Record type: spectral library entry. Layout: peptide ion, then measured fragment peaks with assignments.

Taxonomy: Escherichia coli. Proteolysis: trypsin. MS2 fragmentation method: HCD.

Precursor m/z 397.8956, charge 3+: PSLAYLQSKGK
157.098 -> I=28 "a2"
157.133 -> I=15 "int LA-CO"
167.082 -> I=19 "b2-H2O"
168.077 -> I=13
171.113 -> I=13
173.128 -> I=85 "int SL-CO"
175.119 -> I=31
185.092 -> I=34 "b2"
185.129 -> I=10 "int LA"
186.125 -> I=12 "y2-H2O"
201.123 -> I=40 "int SL"
204.134 -> I=40 "y2"
207.113 -> I=19 "int AY-CO"
216.135 -> I=17 "int SK"
219.112 -> I=14
226.835 -> I=100
226.867 -> I=51
235.110 -> I=9 "int AY"
246.124 -> I=23
249.160 -> I=11
265.650 -> I=16 "y5-NH3^2+"
272.162 -> I=23 "int SLA"
275.975 -> I=15
280.166 -> I=31 "b3-H2O"
298.175 -> I=34 "b3"
313.190 -> I=15
330.707 -> I=9 "y6^2+"
332.231 -> I=14 "y3"
332.850 -> I=17
341.165 -> I=10
341.219 -> I=15 "a4"
348.190 -> I=9 "int LAY"
349.674 -> I=58
350.130 -> I=15
351.203 -> I=9 "b4-H2O"
369.213 -> I=76 "b4"
384.189 -> I=9
402.202 -> I=15
412.240 -> I=10 "y7^2+"
419.260 -> I=72 "y4"
425.228 -> I=10
447.757 -> I=9 "y8^2+"
453.228 -> I=24
463.214 -> I=19
486.273 -> I=12 "b9-NH3^2+"
504.286 -> I=50 "a5"
512.288 -> I=18
514.265 -> I=23 "b5-H2O"
515.257 -> I=10
529.311 -> I=33 "y5-H2O"
530.295 -> I=91 "y5-NH3"
532.281 -> I=50 "b5"
543.831 -> I=11
547.320 -> I=60 "y5"
547.812 -> I=10 "y10^2+"
560.916 -> I=11
601.271 -> I=33
625.367 -> I=11
649.318 -> I=22
650.312 -> I=15
660.407 -> I=52 "y6"
721.364 -> I=12
823.469 -> I=32 "y7"
894.509 -> I=47 "y8"
Conf.: firm